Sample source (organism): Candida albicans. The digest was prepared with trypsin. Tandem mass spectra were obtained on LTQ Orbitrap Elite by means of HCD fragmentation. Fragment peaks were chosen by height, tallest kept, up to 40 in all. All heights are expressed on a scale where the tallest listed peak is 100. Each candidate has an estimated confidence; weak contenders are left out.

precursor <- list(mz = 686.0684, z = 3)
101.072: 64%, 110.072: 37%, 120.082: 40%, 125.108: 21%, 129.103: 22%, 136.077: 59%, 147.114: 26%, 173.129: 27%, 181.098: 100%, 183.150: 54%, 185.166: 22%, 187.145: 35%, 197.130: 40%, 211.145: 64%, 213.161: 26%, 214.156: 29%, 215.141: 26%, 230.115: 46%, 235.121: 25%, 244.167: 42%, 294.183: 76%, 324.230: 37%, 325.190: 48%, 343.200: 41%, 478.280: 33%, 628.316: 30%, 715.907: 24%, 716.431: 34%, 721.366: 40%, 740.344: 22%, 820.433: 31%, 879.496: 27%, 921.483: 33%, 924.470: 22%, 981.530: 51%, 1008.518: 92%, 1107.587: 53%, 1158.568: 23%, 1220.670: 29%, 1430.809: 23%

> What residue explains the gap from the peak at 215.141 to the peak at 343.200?
The difference is 128.059, which corresponds to glutamine (Q), residue mass 128.059.

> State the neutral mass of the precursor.
2055.183 Da, which is the difference m/z − 1.00728 multiplied by 3.

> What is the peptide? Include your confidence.
1) ITQIVAPIIVSTVENPHPK, almost certain

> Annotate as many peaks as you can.
147.114: y1
244.167: y2
478.280: y4
721.366: y6
820.433: y7
921.483: y8
1008.518: y9
1107.587: y10
1220.670: y11
1430.809: y13
715.907: y13++
215.141: b2
343.200: b3
129.103: y1-H2O
197.130: b2-H2O
325.190: b3-H2O
187.145: a2
183.150: int PI-CO
185.166: int IV-CO
211.145: int PI
213.161: int IV
230.115: int TQ
235.121: int PH
324.230: int PII
101.072: immonium Q
110.072: immonium H

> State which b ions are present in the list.
b2 and b3.

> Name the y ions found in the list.
y1, y2, y4, y6, y7, y8, y9, y10, y11 and y13.